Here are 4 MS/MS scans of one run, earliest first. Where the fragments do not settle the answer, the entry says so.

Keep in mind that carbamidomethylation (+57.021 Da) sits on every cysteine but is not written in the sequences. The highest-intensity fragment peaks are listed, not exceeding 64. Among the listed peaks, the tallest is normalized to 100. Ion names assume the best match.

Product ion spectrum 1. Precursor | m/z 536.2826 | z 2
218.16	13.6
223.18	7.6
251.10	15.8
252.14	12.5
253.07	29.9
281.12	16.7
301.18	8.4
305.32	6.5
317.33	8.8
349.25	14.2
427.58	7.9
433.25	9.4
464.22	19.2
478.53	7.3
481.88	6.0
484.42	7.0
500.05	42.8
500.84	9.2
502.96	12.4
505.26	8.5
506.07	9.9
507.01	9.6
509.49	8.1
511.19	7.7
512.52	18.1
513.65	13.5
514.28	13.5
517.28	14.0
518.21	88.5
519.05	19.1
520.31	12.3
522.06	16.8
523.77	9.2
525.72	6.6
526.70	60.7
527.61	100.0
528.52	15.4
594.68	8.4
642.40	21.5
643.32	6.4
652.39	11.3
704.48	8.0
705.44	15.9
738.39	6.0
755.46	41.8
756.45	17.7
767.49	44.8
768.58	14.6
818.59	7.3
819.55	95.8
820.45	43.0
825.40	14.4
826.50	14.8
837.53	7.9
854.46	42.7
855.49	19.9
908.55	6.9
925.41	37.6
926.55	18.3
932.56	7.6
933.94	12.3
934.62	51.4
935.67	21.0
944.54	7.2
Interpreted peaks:
218.16  y2+
317.33  y3+
705.44  y6+
819.55  y7+
934.62  y8+
253.07  b2+
514.28  b4+
642.40  b5+
755.46  b6+
854.46  b7+
925.41  b8+
349.25  b3-H2O+
738.39  b6-NH3+
837.53  b7-NH3+
908.55  b8-NH3+
527.61  prec-H2O++
643.32  b5+ isotope
756.45  b6+ isotope
820.45  y7+ isotope
855.49  b7+ isotope
926.55  b8+ isotope
935.67  y8+ isotope
Candidate peptides:
#1 HDNFQIVAK: very strong, 99%
Order taken from the database: none

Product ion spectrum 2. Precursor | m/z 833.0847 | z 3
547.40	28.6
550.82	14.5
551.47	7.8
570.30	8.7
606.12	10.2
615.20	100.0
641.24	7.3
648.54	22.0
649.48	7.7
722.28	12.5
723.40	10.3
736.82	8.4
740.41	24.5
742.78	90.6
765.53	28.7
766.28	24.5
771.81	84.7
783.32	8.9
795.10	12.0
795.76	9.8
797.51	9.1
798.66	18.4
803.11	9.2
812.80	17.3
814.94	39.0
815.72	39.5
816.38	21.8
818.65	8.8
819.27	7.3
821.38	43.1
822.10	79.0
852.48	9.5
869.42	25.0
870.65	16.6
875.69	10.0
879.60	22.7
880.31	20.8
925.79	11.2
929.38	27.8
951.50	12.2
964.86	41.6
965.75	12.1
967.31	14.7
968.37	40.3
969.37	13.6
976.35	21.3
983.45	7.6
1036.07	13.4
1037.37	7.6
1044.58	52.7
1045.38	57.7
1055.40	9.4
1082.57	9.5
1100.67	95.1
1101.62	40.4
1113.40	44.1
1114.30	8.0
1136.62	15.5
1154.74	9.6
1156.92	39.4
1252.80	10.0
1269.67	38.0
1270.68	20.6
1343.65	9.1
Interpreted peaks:
547.40  y5+
648.54  y6+
875.69  y8+
1100.67  y10+
615.20  y11++
1343.65  y12+
765.53  y14++
814.94  y15++
879.60  y16++
929.38  y17++
964.86  y18++
1044.58  y19++
1113.40  y20++
742.78  y20+++
1156.92  y21++
771.81  y21+++
570.30  b5+
641.24  b6+
740.41  b7+
869.42  b8+
968.37  b9+
1154.74  b11+
1269.67  b12+
925.79  b17++
976.35  b18++
951.50  b9-NH3+
1136.62  b11-H2O+
803.11  b15-H2O++
722.28  y13++ or b7-H2O+
649.48  y6+ isotope
969.37  b9+ isotope
1101.62  y10+ isotope
1270.68  b12+ isotope
Candidate peptides:
#1 NASHCAVEVSVDKPQNITPTTTK: very strong, 99%
Order taken from the database: N1-A2, S10-V11, P14-Q15, N16-I17, P19-K23

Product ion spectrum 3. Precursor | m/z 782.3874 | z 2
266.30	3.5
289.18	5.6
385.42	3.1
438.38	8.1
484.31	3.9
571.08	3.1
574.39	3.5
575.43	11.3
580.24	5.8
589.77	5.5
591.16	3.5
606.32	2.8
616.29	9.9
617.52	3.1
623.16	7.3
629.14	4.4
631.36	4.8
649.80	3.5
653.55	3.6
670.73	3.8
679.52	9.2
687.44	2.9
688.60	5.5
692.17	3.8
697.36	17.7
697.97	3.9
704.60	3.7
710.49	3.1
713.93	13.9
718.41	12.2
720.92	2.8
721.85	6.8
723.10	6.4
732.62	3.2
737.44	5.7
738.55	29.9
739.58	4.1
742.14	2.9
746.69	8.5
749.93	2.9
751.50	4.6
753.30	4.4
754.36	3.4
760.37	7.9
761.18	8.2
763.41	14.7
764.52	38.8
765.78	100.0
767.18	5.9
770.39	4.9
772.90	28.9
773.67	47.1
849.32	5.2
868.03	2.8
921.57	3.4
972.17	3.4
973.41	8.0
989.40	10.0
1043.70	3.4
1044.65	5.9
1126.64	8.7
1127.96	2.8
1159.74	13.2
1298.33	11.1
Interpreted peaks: nothing assigned
Candidate peptides: no peptide assigned

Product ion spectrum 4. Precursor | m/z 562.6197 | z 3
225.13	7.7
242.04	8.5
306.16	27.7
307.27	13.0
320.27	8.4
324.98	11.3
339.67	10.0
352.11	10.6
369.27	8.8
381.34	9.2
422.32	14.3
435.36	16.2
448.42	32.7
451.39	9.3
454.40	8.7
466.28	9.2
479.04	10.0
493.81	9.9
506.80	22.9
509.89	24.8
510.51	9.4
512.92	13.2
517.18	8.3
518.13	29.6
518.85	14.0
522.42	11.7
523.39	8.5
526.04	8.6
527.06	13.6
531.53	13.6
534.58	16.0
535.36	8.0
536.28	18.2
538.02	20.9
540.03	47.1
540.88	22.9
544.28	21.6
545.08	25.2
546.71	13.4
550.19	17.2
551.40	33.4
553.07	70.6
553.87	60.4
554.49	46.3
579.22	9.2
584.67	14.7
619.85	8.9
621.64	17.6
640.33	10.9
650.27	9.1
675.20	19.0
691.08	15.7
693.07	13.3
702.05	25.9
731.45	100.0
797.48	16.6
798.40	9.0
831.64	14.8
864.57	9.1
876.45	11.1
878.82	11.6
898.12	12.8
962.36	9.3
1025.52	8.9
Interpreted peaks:
306.16  y2+
550.19  y4+
381.34  y6++
518.85  y8++
554.49  y9++
675.20  y11++
731.45  y12++
225.13  b2+
466.28  b4+
579.22  b5+
650.27  b6+
797.48  b7+
691.08  b12++
320.27  b3-H2O+
798.40  b7+ isotope
Candidate peptides:
#1 SHIQIAFKPNEDMR: very strong, 99%
Order taken from the database: S1-H2, P9-N10, E11-D12, M13-R14

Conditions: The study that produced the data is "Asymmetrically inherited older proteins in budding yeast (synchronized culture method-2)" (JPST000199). Taxon: Saccharomyces cerevisiae. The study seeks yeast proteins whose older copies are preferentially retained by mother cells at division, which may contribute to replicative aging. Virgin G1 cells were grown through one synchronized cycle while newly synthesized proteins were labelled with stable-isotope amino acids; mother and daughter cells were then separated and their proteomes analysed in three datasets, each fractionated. Proteins were subjected to digestion with trypsin. The instrument was LTQ Orbitrap. Fragments were measured at unit resolution, so match them within 0.5 m/z.